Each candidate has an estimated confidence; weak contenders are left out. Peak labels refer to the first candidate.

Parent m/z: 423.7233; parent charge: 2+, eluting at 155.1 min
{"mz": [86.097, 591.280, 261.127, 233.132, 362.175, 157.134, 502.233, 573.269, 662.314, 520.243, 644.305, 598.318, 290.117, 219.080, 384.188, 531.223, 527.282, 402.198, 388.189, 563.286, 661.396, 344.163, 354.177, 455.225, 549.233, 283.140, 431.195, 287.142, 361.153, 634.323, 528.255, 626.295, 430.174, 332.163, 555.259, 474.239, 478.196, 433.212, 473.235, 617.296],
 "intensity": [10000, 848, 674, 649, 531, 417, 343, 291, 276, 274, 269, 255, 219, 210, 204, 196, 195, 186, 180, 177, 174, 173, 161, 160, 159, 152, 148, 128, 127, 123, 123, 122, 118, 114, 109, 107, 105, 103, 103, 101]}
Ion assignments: 86.097: immonium L/I, 219.080: b2, 332.163: b3
Proposed sequence: M[Oxidation]ALPPSSK, fair, 65% / none of these, speculative, 35%

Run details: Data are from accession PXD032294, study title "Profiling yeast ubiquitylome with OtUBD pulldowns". The sample originates from Saccharomyces cerevisiae. The study tests an affinity resin built from a high-affinity ubiquitin-binding domain (OtUBD) for enriching ubiquitylated proteins from budding yeast lysates. One experiment compares OtUBD resin with a control resin under native and denaturing lysis. A second compares OtUBD-enriched ubiquitylomes of wild-type yeast with E3 ligase deletion strains (bre1Δ, pib1Δ) by label-free quantitation. Experimental condition: material: whole cell lysate, affinity pulldown eluate; medium: YPD; time: mid-exponential phase. Cleavage enzyme: trypsin. Instrument used: Q Exactive.